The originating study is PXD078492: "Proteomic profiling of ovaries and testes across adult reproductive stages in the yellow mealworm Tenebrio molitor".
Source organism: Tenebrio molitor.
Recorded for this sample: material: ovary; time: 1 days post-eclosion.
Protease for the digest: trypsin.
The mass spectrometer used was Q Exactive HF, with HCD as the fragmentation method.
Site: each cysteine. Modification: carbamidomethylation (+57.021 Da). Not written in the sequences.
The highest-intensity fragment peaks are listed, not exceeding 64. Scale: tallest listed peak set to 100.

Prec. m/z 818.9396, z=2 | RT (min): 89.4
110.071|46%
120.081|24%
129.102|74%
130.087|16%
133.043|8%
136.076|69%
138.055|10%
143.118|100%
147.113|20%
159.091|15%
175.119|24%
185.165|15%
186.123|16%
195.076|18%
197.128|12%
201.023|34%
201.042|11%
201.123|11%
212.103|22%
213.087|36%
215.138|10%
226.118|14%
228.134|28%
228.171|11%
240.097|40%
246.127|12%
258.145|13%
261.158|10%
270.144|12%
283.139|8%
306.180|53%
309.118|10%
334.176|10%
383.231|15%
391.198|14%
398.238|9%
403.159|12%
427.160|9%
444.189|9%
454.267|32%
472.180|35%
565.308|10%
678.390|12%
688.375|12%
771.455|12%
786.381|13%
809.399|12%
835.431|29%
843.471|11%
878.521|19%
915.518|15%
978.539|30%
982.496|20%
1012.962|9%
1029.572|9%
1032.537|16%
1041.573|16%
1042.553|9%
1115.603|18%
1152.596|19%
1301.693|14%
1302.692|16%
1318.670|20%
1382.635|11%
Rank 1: IGNTVGIFPSNYVQK, probability 65%; or anything else, probability 35%
Peaks accounted for:
y1	147.113
y7	835.431
y8	982.496
y10	1152.596
y1-H2O	129.102
y1-NH3	130.087
y2-NH3	258.145
a2	143.118
int YVQ	391.198
imm. F	120.081
imm. Y	136.076